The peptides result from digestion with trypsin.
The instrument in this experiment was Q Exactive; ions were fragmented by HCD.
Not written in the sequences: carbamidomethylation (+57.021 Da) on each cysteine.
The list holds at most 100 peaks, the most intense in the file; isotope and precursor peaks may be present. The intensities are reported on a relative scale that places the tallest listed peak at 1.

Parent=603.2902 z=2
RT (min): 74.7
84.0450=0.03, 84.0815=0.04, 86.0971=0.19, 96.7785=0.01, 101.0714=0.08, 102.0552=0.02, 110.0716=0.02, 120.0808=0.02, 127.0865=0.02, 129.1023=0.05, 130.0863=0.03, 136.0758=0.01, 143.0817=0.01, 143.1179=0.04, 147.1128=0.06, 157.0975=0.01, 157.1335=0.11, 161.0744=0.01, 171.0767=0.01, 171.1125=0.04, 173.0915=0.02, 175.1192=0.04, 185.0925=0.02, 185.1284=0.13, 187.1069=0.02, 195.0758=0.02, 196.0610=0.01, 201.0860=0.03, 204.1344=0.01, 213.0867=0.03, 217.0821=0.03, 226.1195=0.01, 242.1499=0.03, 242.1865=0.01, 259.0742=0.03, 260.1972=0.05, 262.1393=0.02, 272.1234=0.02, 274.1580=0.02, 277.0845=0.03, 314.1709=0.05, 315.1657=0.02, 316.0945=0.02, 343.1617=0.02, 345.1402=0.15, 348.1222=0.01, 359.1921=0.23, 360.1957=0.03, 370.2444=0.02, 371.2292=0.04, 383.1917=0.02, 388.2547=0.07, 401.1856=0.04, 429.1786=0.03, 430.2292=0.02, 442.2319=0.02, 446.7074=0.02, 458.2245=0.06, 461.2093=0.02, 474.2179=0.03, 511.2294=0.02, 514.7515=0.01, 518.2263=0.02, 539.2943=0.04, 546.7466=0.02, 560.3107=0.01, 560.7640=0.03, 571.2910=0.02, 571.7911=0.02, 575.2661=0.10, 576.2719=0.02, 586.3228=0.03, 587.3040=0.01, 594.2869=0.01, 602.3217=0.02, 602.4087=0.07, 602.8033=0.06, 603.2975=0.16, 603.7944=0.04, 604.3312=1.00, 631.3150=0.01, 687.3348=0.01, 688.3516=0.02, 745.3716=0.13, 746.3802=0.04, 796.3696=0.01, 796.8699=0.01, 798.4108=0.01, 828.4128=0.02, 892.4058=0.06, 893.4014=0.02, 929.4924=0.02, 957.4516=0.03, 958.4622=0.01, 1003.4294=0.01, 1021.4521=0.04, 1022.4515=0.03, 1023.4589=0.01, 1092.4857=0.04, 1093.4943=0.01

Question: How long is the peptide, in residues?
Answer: Residue count: 11.

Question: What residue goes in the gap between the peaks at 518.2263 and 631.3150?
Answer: The difference is 113.0887, which corresponds to leucine or isoleucine (L/I), residue mass 113.0841.

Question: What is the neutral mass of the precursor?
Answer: The m/z less the proton mass (1.00728), all multiplied by 2, is 1204.566 Da.

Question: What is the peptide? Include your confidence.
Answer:
  LAEM(ox)GITDPDK - confident

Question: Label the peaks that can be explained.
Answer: imm(E-H2O) 84.0450, imm(K-NH3) 84.0815, imm(L/I) 86.0971, imm(E) 102.0552, y1-H2O 129.1023, y1-NH3 130.0863, internal GI-CO 143.1179, y1 147.1128, a2 157.1335, internal GI 171.1125, internal AE-CO 173.0915, internal DP-CO 185.0925, b2 185.1284, internal AE 201.0860, internal DP 213.0867, internal TD 217.0821, internal EM(ox)-H2O 259.0742, y2 262.1393, internal EM(ox) 277.0845, b3 314.1709, internal AEM(ox) 348.1222, y3 359.1921, y3 iso1 360.1957, y8 2+ 446.7074, b4 461.2093, y4 474.2179, y9 2+ 511.2294, y10-CH4SO 2+ 514.7515, b5 518.2263, y10 2+ 546.7466, p-CH4SO 2+ 571.2910, p-CH4SO 2+ iso1 571.7911, y5 575.2661, y5 iso1 576.2719, p-H2O 2+ 594.2869, b6 631.3150, y6 688.3516, y7 745.3716, y7 iso1 746.3802, y8-CH4SO 828.4128, y8 892.4058, y8 iso1 893.4014, y9-CH4SO 957.4516, y9-CH4SO iso1 958.4622, y9 1021.4521, y9 iso1 1022.4515, y9 iso2 1023.4589, y10 1092.4857, y10 iso1 1093.4943

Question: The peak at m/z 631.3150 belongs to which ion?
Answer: m/z 631.3150 represents b6, namely the first 6 residues (LAEMGI), charge 1+.